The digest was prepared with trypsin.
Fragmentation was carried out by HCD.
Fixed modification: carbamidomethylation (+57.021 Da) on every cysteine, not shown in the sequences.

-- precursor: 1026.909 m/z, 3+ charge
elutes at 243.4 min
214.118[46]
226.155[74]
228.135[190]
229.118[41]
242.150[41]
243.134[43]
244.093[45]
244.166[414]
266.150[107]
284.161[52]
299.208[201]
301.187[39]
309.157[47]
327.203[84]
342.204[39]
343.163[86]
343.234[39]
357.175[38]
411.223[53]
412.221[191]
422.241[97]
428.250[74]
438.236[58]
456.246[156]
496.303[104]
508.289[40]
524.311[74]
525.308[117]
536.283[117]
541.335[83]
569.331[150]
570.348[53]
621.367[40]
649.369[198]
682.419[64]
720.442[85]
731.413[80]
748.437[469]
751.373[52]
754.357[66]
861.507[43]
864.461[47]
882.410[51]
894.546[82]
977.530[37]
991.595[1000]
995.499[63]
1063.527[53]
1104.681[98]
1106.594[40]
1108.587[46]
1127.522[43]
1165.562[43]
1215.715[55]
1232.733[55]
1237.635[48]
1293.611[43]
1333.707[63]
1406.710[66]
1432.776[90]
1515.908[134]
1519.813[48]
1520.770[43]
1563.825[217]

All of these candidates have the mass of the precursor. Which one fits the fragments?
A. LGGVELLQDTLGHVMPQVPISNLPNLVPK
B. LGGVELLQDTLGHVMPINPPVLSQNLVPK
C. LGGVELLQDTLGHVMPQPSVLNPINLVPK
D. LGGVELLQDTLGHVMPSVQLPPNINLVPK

It's D: LGGVELLQDTLGHVMPSVQLPPNINLVPK. Matching b and y ions: 12 for A, 11 for B, 12 for C and 16 for D.

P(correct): 99%
Ion assignments:
m/z 244.166: y2
m/z 343.234: y3
m/z 894.546: y8
m/z 991.595: y9
m/z 496.303: y9^2
m/z 1104.681: y10
m/z 1232.733: y11
m/z 1515.908: y14
m/z 228.135: b3
m/z 327.203: b4
m/z 456.246: b5
m/z 569.331: b6
m/z 682.419: b7
m/z 1333.707: b13
m/z 1432.776: b14
m/z 1563.825: b15
m/z 226.155: y2-H2O
m/z 1215.715: y11-NH3
m/z 438.236: b5-H2O
m/z 299.208: a4
m/z 428.250: a5
m/z 541.335: a6
m/z 214.118: GGV internal
m/z 229.118: VE internal
m/z 242.150: LQ internal
m/z 243.134: EL internal
m/z 244.093: QD internal
m/z 266.150: PSV-H2O internal
m/z 284.161: PSV internal
m/z 309.157: PPN internal
m/z 342.204: VEL internal
m/z 343.163: GGVE internal
m/z 357.175: LQD internal
m/z 412.221: PSVQ internal
m/z 422.241: LPPN internal
m/z 525.308: PSVQL internal
m/z 536.283: PPNIN internal
m/z 649.369: PPNINL internal